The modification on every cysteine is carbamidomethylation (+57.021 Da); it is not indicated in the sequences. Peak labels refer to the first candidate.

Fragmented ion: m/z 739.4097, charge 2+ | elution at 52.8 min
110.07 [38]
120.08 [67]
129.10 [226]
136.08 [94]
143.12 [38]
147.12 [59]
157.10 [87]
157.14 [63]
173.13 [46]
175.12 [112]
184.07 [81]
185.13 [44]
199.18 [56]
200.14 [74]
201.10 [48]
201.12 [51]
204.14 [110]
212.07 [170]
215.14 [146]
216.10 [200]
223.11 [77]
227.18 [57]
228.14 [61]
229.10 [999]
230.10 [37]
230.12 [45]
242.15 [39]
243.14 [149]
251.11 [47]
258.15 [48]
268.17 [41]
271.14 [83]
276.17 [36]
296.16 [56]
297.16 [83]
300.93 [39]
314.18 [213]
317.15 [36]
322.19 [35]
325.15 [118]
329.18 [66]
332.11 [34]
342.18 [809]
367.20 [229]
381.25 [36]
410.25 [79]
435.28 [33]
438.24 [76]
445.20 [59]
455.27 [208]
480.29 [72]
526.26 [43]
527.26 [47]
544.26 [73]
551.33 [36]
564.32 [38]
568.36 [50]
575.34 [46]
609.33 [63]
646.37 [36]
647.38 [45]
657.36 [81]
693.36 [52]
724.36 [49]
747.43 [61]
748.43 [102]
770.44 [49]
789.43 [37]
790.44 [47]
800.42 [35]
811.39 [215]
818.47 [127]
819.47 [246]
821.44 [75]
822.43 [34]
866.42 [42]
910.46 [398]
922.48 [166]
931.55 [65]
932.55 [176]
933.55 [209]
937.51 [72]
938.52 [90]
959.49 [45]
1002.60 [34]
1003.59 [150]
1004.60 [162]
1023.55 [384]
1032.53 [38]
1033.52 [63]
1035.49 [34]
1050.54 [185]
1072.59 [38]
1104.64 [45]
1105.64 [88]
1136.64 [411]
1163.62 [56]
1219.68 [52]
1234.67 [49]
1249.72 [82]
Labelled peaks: 147.12 y1 +K | 204.14 y2 +G | 367.20 y3 +Y | 480.29 y4 +I | 609.33 y5 +E | 724.36 y6 +D | 811.39 y7 +S | 910.46 y8 +V | 1023.55 y9 +I | 1136.64 y10 +L | 1249.72 y11 +I | 229.10 b2 +NN | 342.18 b3 +I | 455.27 b4 +L | 568.36 b5 +I | 129.10 y1-H2O | 212.07 b2-NH3 | 325.15 b3-NH3 | 438.24 b4-NH3 | 551.33 b5-NH3 | 201.10 a2 | 199.18 internal IL-CO | 200.14 internal NI-CO | 227.18 internal IL | 228.14 internal NI | 332.11 internal SDE | 445.20 internal SDEI | 136.08 immonium Y
Sequence: NNILIVSDEIYGK
How sure: 0.99
Could also be: n/a
PTMs: none
Precursor error: +15.2 ppm
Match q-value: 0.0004
Source protein: Aminotransferase (RAK27_17660, A0AAW9K716)
Location: 197-209
Precursor neutral mass: 1476.805 Da
Another precursor seems to contribute: ELAIQTQEELFR (2+), giving 175.12 y1 | 243.14 b2 | 314.18 b3 | 322.19 y2 | 564.32 y4 | 693.36 y5 | 922.48 y7 | 1050.54 y8 | 1163.62 y9 | 1234.67 y10

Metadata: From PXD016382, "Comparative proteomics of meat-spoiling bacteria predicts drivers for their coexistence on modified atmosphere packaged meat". The sample: material: bacterial cells; medium: meat simulation medium; time: exponential growth phase. Proteins were cut into peptides with trypsin. Spectra from Q Exactive HF-X, fragmentation method HCD.